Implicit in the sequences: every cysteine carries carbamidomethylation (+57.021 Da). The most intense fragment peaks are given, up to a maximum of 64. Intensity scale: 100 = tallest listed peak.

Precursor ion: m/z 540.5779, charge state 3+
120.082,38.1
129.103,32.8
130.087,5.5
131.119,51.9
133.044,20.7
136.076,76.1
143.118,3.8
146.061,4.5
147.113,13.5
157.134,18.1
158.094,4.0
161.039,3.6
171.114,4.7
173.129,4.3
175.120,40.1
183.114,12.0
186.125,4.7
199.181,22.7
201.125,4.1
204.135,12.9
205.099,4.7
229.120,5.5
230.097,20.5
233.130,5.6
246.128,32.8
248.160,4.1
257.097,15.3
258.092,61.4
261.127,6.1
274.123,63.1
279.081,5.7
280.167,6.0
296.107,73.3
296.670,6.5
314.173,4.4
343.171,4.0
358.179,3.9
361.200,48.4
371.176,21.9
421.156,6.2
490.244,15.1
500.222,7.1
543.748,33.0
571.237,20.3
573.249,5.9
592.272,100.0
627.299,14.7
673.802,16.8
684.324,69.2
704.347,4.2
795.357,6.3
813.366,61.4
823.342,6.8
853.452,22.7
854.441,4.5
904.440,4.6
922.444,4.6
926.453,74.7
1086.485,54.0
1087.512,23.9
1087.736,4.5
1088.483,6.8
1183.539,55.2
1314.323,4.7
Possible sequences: {"ICYPCLEGHEWR": 0.99}
Elemental formula: C71H102N20O20S2 | Calculated monoisotopic mass: 1618.7021 Da | Error: +6.0 ppm | Backbone bonds with an ion: 10 of 11 | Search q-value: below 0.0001 | Residues the ladder does not order: I1-C2
Fragment matches: 175.12 [y1] | 361.20 [y2] | 490.24 [y3] | 627.30 [y4] | 684.32 [y5] | 813.37 [y6] | 926.45 [y7] | 1086.49 [y8] | 543.75 [y8^2] | 1183.54 [y9] | 592.27 [y9^2] | 673.80 [y10^2] | 274.12 [b2] | 158.09 [y1-NH3] | 795.36 [y6-H2O] | 246.13 [a2] | 230.10 [int. PC-CO] | 233.13 [int. YP-CO] | 258.09 [int. PC] | 261.13 [int. YP] | 371.18 [int. PCL] | 421.16 [int. CYP] | 500.22 [int. PCLE] | 133.04 [Imm-C(cam)] | 136.08 [Imm-Y]

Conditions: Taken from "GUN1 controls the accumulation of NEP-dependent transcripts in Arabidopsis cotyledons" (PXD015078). Species of origin: Arabidopsis thaliana. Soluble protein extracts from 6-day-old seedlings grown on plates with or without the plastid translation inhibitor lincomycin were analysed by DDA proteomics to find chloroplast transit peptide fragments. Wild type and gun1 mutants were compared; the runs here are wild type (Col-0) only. Experimental condition: strain: Col-0; genotype: wild type; material: seedlings (cotyledons); treatment: none (no lincomycin); time: 6 days after sowing; extract: soluble protein fraction. Protease for the digest: trypsin. Source instrument: Q Exactive.